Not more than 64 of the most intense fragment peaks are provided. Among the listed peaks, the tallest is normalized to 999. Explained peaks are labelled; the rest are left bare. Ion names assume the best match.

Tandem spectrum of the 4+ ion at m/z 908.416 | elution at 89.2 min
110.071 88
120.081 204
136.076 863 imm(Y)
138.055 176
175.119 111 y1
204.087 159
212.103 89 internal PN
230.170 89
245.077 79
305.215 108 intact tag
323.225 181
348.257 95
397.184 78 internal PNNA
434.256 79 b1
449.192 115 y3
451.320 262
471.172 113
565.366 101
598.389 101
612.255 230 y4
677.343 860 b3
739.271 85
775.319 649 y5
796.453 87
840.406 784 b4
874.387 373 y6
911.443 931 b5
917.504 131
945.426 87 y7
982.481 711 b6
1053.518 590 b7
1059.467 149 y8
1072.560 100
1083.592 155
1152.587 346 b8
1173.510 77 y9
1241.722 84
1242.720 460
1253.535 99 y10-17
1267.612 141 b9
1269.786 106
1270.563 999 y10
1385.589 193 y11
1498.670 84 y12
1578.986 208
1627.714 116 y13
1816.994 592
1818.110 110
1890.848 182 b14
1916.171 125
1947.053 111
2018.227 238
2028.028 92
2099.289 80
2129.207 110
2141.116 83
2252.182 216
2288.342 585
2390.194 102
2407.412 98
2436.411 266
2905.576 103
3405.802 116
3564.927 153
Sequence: [TMTpro]-EENYAAAVDC[Carbamidomethyl]YTQAIELDPNNAVYYC[Carbamidomethyl]NR
Chance of being right: 99%
Theoretical neutral mass: 3629.6364 Da | Explained intensity: 59% | Organism: Rattus norvegicus | Observed mass: 3629.635 Da | Residues whose order the peaks leave open: E2-N3, C10-A14, C26-N27

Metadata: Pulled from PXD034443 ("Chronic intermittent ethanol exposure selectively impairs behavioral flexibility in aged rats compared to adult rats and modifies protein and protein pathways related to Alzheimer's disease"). Origin (species): Rattus norvegicus. Sample conditions: material: hippocampus; time: aged (70 weeks old at start); tmt mix: ethanol gavage and water gavage rats; fraction: 14. Proteins were cut into peptides with trypsin. Note that the instrument was Q Exactive HF.